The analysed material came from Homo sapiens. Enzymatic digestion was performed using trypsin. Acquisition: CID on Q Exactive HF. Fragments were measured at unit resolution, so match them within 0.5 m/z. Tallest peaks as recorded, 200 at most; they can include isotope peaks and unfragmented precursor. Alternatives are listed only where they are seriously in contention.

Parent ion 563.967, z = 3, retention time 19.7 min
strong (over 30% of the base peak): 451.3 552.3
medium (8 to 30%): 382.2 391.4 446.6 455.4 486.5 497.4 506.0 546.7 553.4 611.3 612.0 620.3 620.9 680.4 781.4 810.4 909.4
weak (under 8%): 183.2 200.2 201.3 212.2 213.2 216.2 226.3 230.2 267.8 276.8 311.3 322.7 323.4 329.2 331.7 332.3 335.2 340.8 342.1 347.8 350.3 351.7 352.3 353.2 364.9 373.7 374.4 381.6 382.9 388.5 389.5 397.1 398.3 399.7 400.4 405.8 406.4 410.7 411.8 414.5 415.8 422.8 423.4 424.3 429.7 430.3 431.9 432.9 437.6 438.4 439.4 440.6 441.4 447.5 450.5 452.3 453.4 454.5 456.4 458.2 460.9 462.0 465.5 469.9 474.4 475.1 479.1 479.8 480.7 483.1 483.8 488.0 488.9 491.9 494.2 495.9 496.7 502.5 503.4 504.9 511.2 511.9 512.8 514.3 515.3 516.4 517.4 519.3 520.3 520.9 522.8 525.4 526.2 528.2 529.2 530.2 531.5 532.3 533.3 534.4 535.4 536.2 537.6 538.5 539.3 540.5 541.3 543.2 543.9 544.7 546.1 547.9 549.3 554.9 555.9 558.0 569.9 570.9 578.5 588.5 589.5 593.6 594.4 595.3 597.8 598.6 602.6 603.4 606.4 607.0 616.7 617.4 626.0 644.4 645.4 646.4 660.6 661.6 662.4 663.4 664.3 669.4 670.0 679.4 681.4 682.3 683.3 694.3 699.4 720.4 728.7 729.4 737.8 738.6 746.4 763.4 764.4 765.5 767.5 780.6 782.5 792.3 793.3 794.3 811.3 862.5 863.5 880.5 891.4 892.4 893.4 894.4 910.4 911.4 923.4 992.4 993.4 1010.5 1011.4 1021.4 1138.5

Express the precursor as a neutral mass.
That works out to 1688.879 Da: (m/z − 1.00728) × 3.

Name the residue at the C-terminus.
K, that is, lysine.

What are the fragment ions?
| m/z | ion |
|---|---|
| 451.3 | y1 |
| 552.3 | y2 |
| 680.4 | y3 |
| 781.4 | y4 |
| 391.4 | y4^2 |
| 540.5 | y7^2 |
| 611.3 | b6 |
| 810.4 | b8 |
| 405.8 | b8^2 |
| 909.4 | b9 |
| 455.4 | b9^2 |
| 1010.5 | b10 |
| 506.0 | b10^2 |
| 620.3 | b12^2 |
| 534.4 | y2-H2O |
| 662.4 | y3-H2O |
| 763.4 | y4-H2O |
| 452.3 | y1 13C |
| 535.4 | y2-H2O 13C |
| 553.4 | y2 13C |
| 681.4 | y3 13C |
| 782.5 | y4 13C |
| 811.3 | b8 13C |
| 910.4 | b9 13C |
| 1011.4 | b10 13C |

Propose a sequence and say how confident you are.
SQHSGNAQVTQTK[+304.2071]
Confidence: confident, 99%